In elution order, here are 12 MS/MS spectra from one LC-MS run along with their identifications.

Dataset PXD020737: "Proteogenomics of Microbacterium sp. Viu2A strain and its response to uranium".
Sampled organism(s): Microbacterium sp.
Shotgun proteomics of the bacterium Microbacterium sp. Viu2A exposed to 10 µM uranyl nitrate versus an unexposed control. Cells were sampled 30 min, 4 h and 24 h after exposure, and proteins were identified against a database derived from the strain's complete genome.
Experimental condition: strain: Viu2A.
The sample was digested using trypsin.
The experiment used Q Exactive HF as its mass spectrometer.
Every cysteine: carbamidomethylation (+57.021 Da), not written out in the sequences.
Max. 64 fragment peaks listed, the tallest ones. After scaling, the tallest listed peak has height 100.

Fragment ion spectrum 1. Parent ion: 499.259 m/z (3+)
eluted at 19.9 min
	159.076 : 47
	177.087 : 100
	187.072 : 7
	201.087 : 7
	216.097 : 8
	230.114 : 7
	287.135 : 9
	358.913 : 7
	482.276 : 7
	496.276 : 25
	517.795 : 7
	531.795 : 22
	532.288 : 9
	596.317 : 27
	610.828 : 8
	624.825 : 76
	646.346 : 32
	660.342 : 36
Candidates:
1) RAPRNEAPVAEGASA [strong]
Peak identities:
	159.076 : 47 (y2-18)
	177.087 : 100 (y2)
	187.072 : 7 (int(EG))
	201.087 : 7 (int(EA))
	216.097 : 8 (int(GAS))
	230.114 : 7 (y3-18)
	287.135 : 9 (y4-18)
	358.913 : 7 (n/a)
	482.276 : 7 (n/a)
	496.276 : 25 (b9^2)
	517.795 : 7 (n/a)
	531.795 : 22 (b10^2)
	532.288 : 9 (n/a)
	596.317 : 27 (b11^2)
	610.828 : 8 (n/a)
	624.825 : 76 (b12^2)
	646.346 : 32 (n/a)
	660.342 : 36 (b13^2)

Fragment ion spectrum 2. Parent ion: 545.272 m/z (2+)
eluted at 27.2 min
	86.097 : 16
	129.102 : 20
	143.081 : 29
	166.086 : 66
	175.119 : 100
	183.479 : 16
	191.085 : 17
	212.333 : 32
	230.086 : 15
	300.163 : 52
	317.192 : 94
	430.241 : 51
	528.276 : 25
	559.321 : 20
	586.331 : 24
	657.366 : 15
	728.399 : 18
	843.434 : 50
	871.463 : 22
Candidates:
1) VM[+15.9949]DAAGVPTGR [very strong]
Peak identities:
	86.097 : 16 (n/a)
	129.102 : 20 (n/a)
	143.081 : 29 (n/a)
	166.086 : 66 (n/a)
	175.119 : 100 (y1)
	183.479 : 16 (n/a)
	191.085 : 17 (n/a)
	212.333 : 32 (n/a)
	230.086 : 15 (n/a)
	300.163 : 52 (n/a)
	317.192 : 94 (n/a)
	430.241 : 51 (y4)
	528.276 : 25 (n/a)
	559.321 : 20 (n/a)
	586.331 : 24 (y6)
	657.366 : 15 (y7)
	728.399 : 18 (y8)
	843.434 : 50 (y9)
	871.463 : 22 (n/a)

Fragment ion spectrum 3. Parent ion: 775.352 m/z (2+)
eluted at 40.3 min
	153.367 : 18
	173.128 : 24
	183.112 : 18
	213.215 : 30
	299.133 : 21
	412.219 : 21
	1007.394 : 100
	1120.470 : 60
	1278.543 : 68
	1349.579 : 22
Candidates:
1) ISAGTISDEREAADD [strong]
Peak identities:
	153.367 : 18 (n/a)
	173.128 : 24 (a2)
	183.112 : 18 (b2-18)
	213.215 : 30 (n/a)
	299.133 : 21 (n/a)
	412.219 : 21 (b5-18)
	1007.394 : 100 (y9)
	1120.470 : 60 (y10)
	1278.543 : 68 (y12)
	1349.579 : 22 (y13)

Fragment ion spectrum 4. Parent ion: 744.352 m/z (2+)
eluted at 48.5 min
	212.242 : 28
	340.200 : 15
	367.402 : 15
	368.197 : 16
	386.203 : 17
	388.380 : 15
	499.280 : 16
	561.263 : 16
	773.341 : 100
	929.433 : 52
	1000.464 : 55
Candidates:
1) ESLSAAGVPDADAER [strong]
Peak identities:
	212.242 : 28 (n/a)
	340.200 : 15 (n/a)
	367.402 : 15 (n/a)
	368.197 : 16 (n/a)
	386.203 : 17 (n/a)
	388.380 : 15 (n/a)
	499.280 : 16 (n/a)
	561.263 : 16 (y5)
	773.341 : 100 (y7)
	929.433 : 52 (y9)
	1000.464 : 55 (y10)

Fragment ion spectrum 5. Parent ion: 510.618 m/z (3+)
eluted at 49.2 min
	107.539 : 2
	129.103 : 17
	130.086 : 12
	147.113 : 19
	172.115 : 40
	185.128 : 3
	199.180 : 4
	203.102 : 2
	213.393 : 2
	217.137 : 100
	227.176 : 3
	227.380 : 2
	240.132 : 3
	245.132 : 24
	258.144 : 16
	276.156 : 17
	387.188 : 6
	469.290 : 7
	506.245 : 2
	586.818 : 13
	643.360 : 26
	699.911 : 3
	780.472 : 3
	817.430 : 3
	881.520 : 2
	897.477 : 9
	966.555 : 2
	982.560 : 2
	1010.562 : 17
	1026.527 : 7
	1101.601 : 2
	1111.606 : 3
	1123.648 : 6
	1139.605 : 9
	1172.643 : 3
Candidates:
1) MLIAQRPTLTEEK [very strong]
Peak identities:
	107.539 : 2 (n/a)
	129.103 : 17 (y1-18)
	130.086 : 12 (y1-17)
	147.113 : 19 (y1)
	172.115 : 40 (n/a)
	185.128 : 3 (int(IA))
	199.180 : 4 (int(LI-28))
	203.102 : 2 (y3^2)
	213.393 : 2 (n/a)
	217.137 : 100 (a2)
	227.176 : 3 (int(LI))
	227.380 : 2 (n/a)
	240.132 : 3 (n/a)
	245.132 : 24 (b2)
	258.144 : 16 (y2-18)
	276.156 : 17 (y2)
	387.188 : 6 (y3-18)
	469.290 : 7 (int(IAQR))
	506.245 : 2 (y4)
	586.818 : 13 (y10^2)
	643.360 : 26 (y11^2)
	699.911 : 3 (n/a)
	780.472 : 3 (n/a)
	817.430 : 3 (y7)
	881.520 : 2 (n/a)
	897.477 : 9 (n/a)
	966.555 : 2 (n/a)
	982.560 : 2 (n/a)
	1010.562 : 17 (n/a)
	1026.527 : 7 (n/a)
	1101.601 : 2 (n/a)
	1111.606 : 3 (n/a)
	1123.648 : 6 (n/a)
	1139.605 : 9 (n/a)
	1172.643 : 3 (n/a)

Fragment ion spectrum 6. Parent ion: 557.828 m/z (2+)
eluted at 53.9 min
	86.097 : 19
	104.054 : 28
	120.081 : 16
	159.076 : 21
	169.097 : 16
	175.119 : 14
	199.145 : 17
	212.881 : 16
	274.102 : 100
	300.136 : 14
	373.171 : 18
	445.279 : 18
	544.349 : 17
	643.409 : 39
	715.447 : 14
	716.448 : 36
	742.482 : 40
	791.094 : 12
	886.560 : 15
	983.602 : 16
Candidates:
1) TGDVVVVANIK [very strong]
Peak identities:
	86.097 : 19 (immonium L/I)
	104.054 : 28 (n/a)
	120.081 : 16 (n/a)
	159.076 : 21 (b2)
	169.097 : 16 (n/a)
	175.119 : 14 (n/a)
	199.145 : 17 (int(VV))
	212.881 : 16 (n/a)
	274.102 : 100 (b3)
	300.136 : 14 (n/a)
	373.171 : 18 (b4)
	445.279 : 18 (y4)
	544.349 : 17 (y5)
	643.409 : 39 (y6)
	715.447 : 14 (n/a)
	716.448 : 36 (n/a)
	742.482 : 40 (y7)
	791.094 : 12 (n/a)
	886.560 : 15 (n/a)
	983.602 : 16 (n/a)

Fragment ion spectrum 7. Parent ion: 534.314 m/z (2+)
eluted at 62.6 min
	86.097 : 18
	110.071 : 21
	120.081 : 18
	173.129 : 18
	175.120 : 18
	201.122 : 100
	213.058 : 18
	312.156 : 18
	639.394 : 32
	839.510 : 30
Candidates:
1) DITVLTLHR [strong]
Peak identities:
	86.097 : 18 (immonium L/I)
	110.071 : 21 (immonium H)
	120.081 : 18 (n/a)
	173.129 : 18 (n/a)
	175.120 : 18 (y1)
	201.122 : 100 (a2)
	213.058 : 18 (n/a)
	312.156 : 18 (b3-18)
	639.394 : 32 (y5)
	839.510 : 30 (y7)

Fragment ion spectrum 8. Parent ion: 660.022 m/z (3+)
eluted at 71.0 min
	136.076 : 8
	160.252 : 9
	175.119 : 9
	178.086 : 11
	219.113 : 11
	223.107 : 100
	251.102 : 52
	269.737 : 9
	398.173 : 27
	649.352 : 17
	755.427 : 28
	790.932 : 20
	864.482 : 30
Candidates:
1) SYFAVLLDDNNRKPVAR [strong]
Peak identities:
	136.076 : 8 (immonium Y)
	160.252 : 9 (n/a)
	175.119 : 9 (y1)
	178.086 : 11 (n/a)
	219.113 : 11 (int(FA))
	223.107 : 100 (a2)
	251.102 : 52 (b2)
	269.737 : 9 (n/a)
	398.173 : 27 (b3)
	649.352 : 17 (y11^2)
	755.427 : 28 (y13^2)
	790.932 : 20 (n/a)
	864.482 : 30 (y15^2)

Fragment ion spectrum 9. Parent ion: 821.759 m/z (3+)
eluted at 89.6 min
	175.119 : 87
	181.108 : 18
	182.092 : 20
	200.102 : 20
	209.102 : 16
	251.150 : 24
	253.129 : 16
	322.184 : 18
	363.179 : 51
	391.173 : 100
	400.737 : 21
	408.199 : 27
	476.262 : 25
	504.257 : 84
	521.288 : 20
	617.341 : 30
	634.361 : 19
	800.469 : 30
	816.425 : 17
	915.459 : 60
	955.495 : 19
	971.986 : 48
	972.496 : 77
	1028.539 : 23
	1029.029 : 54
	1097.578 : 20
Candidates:
1) QAAHLIEEATDAAAVGDLAGLRDR [strong]
Peak identities:
	175.119 : 87 (y1)
	181.108 : 18 (int(AH-28))
	182.092 : 20 (b2-18)
	200.102 : 20 (b2)
	209.102 : 16 (int(AH))
	251.150 : 24 (int(HL))
	253.129 : 16 (b3-18)
	322.184 : 18 (n/a)
	363.179 : 51 (n/a)
	391.173 : 100 (b4-17)
	400.737 : 21 (y7^2)
	408.199 : 27 (b4)
	476.262 : 25 (n/a)
	504.257 : 84 (b5-17)
	521.288 : 20 (b5)
	617.341 : 30 (b6-17)
	634.361 : 19 (b6)
	800.469 : 30 (y7)
	816.425 : 17 (n/a)
	915.459 : 60 (y18^2)
	955.495 : 19 (y9-17)
	971.986 : 48 (y19^2)
	972.496 : 77 (y19^2 13C)
	1028.539 : 23 (y20^2)
	1029.029 : 54 (n/a)
	1097.578 : 20 (n/a)

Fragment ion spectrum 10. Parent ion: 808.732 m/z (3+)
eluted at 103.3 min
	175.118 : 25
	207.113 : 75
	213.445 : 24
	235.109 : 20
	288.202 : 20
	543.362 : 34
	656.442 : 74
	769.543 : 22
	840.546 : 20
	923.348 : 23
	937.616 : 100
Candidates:
1) SFESNPHAGDDGSADPALLAAILR [strong]
Peak identities:
	175.118 : 25 (y1)
	207.113 : 75 (a2)
	213.445 : 24 (n/a)
	235.109 : 20 (b2)
	288.202 : 20 (y2)
	543.362 : 34 (y5)
	656.442 : 74 (y6)
	769.543 : 22 (n/a)
	840.546 : 20 (n/a)
	923.348 : 23 (n/a)
	937.616 : 100 (y9)

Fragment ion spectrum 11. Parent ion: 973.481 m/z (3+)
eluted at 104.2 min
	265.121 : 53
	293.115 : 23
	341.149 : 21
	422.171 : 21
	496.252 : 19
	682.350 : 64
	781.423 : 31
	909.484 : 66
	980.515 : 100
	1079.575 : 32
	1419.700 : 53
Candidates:
1) EYFATFTDKPIADPNEVAQVSVSFSR [strong]
Peak identities:
	265.121 : 53 (a2)
	293.115 : 23 (b2)
	341.149 : 21 (int(PNE))
	422.171 : 21 (b3-18)
	496.252 : 19 (y4)
	682.350 : 64 (y6)
	781.423 : 31 (y7)
	909.484 : 66 (y8)
	980.515 : 100 (y9)
	1079.575 : 32 (y10)
	1419.700 : 53 (y13)

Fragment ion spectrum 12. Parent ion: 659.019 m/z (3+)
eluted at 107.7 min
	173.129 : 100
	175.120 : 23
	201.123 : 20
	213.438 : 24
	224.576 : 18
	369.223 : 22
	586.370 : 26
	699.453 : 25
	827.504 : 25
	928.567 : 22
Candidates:
1) TPFREETWTQLLQGIR [strong]
Peak identities:
	173.129 : 100 (n/a)
	175.120 : 23 (y1)
	201.123 : 20 (n/a)
	213.438 : 24 (n/a)
	224.576 : 18 (n/a)
	369.223 : 22 (n/a)
	586.370 : 26 (y5)
	699.453 : 25 (y6)
	827.504 : 25 (n/a)
	928.567 : 22 (y8)